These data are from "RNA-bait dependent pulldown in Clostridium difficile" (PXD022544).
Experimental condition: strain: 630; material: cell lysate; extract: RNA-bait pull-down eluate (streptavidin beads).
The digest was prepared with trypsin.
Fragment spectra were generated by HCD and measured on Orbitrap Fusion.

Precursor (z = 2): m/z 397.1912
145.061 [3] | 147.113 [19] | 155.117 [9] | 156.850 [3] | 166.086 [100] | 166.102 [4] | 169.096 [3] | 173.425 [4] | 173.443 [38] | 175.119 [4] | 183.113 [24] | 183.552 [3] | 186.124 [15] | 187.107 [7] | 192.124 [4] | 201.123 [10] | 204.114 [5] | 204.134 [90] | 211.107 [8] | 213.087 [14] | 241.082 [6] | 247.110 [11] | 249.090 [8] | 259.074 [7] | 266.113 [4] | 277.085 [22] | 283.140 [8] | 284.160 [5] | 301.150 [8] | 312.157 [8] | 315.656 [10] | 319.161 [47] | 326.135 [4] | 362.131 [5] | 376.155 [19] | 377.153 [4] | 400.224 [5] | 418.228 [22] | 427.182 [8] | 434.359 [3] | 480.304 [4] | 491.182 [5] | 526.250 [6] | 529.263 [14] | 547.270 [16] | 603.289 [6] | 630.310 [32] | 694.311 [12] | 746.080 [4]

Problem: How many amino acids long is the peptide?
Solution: Residue count: 7.

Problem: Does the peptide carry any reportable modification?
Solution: Yes. Mods: oxidation on M2.

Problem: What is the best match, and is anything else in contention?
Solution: VM[Oxidation]EVDGK [99%]

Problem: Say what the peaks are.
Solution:
y1 147.113
y2 204.134
y3 319.161
y4 418.228
y5 547.270
y6 694.311
b2 247.110
b3 376.155
y2-H2O 186.124
y2-NH3 187.107
y3-H2O 301.150
y4-H2O 400.224
y5-H2O 529.263
y6-CH4SO 630.310
b2-CH4SO 183.113
b3-CH4SO 312.157
b5-CH4SO 526.250
int. M[Oxidation]EVD 491.182

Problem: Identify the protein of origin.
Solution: Glyceraldehyde-3-phosphate dehydrogenase (gapA, Q181T9), residues 298 to 304.

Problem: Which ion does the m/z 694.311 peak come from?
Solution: m/z 694.311 is identified as y6, representing the last 6 residues (MEVDGK), charge 1+.

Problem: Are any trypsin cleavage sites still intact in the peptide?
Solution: No, none.

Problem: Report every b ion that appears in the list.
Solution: b2 and b3.